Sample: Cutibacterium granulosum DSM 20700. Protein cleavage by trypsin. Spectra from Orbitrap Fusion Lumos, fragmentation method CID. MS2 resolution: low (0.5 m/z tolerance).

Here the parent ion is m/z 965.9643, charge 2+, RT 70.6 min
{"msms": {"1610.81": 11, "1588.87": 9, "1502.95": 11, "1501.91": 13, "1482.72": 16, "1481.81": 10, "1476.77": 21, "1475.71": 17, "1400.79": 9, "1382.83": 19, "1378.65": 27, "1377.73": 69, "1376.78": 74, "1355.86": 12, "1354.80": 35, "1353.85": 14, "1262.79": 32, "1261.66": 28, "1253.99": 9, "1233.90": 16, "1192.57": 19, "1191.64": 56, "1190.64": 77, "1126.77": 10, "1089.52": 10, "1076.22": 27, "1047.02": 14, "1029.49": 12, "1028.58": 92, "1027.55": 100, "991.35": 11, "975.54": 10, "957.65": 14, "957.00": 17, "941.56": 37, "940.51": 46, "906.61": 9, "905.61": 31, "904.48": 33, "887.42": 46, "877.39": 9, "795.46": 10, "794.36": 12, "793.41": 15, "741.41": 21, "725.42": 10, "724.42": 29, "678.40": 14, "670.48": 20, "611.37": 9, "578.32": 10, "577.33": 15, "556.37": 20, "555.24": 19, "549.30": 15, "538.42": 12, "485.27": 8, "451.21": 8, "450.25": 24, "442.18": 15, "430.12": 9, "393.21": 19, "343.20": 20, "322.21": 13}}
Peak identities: 322.21 -> y2+, 343.20 -> b3+, 393.21 -> y3+, 450.25 -> y4+, 451.21 -> y4+ isotope, 538.42 -> b5-NH3+, 549.30 -> y5+, 555.24 -> b5+, 670.48 -> b6+, 678.40 -> y6+, 724.42 -> b7-NH3+, 725.42 -> b7-NH3+ isotope, 741.41 -> b7+, 793.41 -> y7+, 887.42 -> b8-NH3+, 904.48 -> b8+, 940.51 -> y8+, 957.00 -> prec-H2O++, 1027.55 -> y9+, 1190.64 -> y10+, 1191.64 -> y10+ isotope, 1261.66 -> y11+, 1376.78 -> y12+, 1377.73 -> y12+ isotope, 1475.71 -> y13+, 1481.81 -> b13+, 1588.87 -> y14+
Candidate: IDNLVDAYSFDEVGAFR - 0.99
PTMs: none | Error: +1.7 ppm | Explained intensity: 56% | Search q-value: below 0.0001 | Organism: Cutibacterium granulosum